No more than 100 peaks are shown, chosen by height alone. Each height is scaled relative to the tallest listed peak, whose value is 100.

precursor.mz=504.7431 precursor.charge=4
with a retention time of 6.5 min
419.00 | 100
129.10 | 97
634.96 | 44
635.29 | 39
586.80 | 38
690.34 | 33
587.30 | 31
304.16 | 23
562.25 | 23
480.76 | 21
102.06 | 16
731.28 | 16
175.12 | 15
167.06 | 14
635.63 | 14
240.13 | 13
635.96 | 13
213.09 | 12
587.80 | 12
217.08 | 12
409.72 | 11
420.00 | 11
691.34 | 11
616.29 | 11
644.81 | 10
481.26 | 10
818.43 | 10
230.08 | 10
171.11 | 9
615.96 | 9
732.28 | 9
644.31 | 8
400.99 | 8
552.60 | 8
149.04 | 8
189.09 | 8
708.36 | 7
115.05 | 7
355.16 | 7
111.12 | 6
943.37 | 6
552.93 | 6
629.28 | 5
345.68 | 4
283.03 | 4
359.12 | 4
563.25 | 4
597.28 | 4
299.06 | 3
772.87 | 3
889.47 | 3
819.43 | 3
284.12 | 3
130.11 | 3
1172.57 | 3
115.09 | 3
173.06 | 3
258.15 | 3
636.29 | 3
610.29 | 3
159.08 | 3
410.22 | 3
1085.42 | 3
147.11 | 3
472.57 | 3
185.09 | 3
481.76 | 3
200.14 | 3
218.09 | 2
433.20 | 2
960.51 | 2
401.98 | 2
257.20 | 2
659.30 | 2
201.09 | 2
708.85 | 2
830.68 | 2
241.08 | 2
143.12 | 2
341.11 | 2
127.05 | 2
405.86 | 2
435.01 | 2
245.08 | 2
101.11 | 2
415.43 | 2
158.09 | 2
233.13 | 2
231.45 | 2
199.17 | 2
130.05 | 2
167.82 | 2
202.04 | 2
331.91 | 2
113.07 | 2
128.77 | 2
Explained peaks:
* 101.11 = Imm-K
* 102.06 = Imm-E
* 143.12 = a2
* 158.09 = y1-NH3
* 171.11 = b2
* 175.12 = y1
* 200.14 = a3
* 230.08 = int GGD
* 284.12 = int PDA
* 304.16 = y2
* 345.68 = y5^2
* 355.16 = int PDAA
* 359.12 = int GGDE
* 409.72 = y6^2
* 410.22 = y6^2 isotope
* 433.20 = y3
* 472.57 = y12^3
* 480.76 = y8^2
* 562.25 = y4
* 563.25 = y4 isotope
* 586.80 = y10^2
* 587.30 = y10^2 isotope
* 587.80 = y10^2 2nd isotope
* 615.96 = y16^3
* 616.29 = y16^3 isotope
* 634.96 = y17^3
* 635.29 = y17^3 isotope
* 635.63 = y17^3 2nd isotope
* 635.96 = y17^3 3rd isotope
* 644.31 = y11^2
* 644.81 = y11^2 isotope
* 690.34 = y5
* 691.34 = y5 isotope
* 708.36 = y12^2
* 708.85 = y12^2 isotope
* 772.87 = y13^2
* 818.43 = y6
* 819.43 = y6 isotope
* 889.47 = y7
* 960.51 = y8
* 1172.57 = y10
Rank 1: LGGDEEKDPDAAKKEEER
Certainty: 0.99
Bond coverage: 14 of 17
Source protein: Complexin-1 (CPLX1, O14810)

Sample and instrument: The origin of the sample is Homo sapiens. Sample conditions: run type: fraction series; material: post-mortem brain tissue; clinical group: dementia; fraction: ERLIC fraction 13. The fragments were produced by HCD.